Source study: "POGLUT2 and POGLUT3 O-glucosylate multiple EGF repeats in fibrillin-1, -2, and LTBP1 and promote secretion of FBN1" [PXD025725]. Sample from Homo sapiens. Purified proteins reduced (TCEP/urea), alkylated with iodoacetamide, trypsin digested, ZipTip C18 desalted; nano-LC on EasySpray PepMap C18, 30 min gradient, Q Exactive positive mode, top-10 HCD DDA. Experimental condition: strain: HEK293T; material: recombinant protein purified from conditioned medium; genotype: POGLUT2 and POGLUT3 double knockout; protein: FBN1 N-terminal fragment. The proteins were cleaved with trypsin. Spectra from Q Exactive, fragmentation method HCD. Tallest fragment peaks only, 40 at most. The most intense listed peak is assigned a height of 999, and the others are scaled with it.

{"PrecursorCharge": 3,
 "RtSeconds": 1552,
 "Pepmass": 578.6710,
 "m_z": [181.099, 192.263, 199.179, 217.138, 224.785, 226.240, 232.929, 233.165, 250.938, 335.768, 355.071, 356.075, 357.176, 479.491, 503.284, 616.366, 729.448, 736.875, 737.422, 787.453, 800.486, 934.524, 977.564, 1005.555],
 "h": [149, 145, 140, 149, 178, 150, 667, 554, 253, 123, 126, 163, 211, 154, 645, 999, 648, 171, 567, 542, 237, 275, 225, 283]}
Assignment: FLARPTTFAIIENLK - high, 90%
Formula: C82H132N20O21; Calculated monoisotopic mass: 1732.9876 Da; Bonds covered: 6 of 14; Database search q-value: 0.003; Protein: C1GALT1-specific chaperone 1 (C1GALT1C1, Q96EU7); Position in protein: 141-155; Specificity: one end was not made by the enzyme; Order taken from the database: F1-L2, A3-T7, E12-K15
Identified fragments: 233.165 a(2)+ | 357.176 IEN internal | 503.284 y(4)+ | 616.366 y(5)+ | 729.448 y(6)+ | 737.422 y(13)++ | 787.453 b(7)+ | 800.486 y(7)+ | 934.524 b(8)+ | 977.564 a(9)+ | 1005.555 b(9)+